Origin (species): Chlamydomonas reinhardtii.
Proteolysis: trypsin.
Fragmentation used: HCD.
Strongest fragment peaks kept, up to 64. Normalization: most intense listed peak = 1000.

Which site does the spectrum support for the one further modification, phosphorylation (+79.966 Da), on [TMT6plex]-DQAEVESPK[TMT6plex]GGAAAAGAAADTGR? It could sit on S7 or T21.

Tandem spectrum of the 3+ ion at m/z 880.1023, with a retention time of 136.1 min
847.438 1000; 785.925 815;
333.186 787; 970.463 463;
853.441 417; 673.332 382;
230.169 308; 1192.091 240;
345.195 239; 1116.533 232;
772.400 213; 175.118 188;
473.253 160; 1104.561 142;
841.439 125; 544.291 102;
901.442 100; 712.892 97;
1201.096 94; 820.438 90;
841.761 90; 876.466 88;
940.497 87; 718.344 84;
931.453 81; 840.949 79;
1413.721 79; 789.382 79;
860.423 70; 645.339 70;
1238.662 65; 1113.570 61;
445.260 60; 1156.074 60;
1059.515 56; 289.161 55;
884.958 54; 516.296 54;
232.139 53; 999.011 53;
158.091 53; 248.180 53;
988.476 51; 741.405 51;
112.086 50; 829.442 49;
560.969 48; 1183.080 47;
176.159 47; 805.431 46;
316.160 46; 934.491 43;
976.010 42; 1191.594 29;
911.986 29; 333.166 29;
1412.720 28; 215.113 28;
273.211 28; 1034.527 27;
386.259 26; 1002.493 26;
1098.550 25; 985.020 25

It is S7, and not T21, that fits y3 at 333.186, y16++ at 785.925 and y14 at 1116.533. S7 carries the modification: [TMT6plex]-DQAEVES[Phospho]PK[TMT6plex]GGAAAAGAAADTGR.

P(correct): 0.99
Peaks accounted for: 847.438: precursor-H3PO4+++, 785.925: y16++, 333.186: y3, 970.463: b7-H3PO4, 673.332: b4, 230.169: whole tag, 345.195: b1, 1116.533: y14, 772.400: b5, 175.118: y1, 473.253: b2, 1104.561: b20-H3PO4++, 544.291: b3, 901.442: b6, 712.892: b9-H3PO4++, 820.438: y17-H3PO4++, 876.466: b14-H3PO4++, 940.497: b16-H3PO4++, 718.344: y8, 931.453: y11, 840.949: b13-H3PO4++, 789.382: y9, 860.423: y10, 645.339: a4, 445.260: a2, 1059.515: y13, 884.958: y18-H3PO4++, 516.296: a3, 232.139: y2, 999.011: y20-H3PO4++, 158.091: y1-NH3, 741.405: b10-H3PO4++, 112.086: imm. R-NH3, 805.431: b12-H3PO4++, 316.160: y3-NH3, 934.491: y19-H3PO4++, 976.010: b17-H3PO4++, 911.986: b15-H3PO4++, 215.113: y2-NH3, 1034.527: y21-H3PO4++, 1002.493: y12, 1098.550: y22-H3PO4++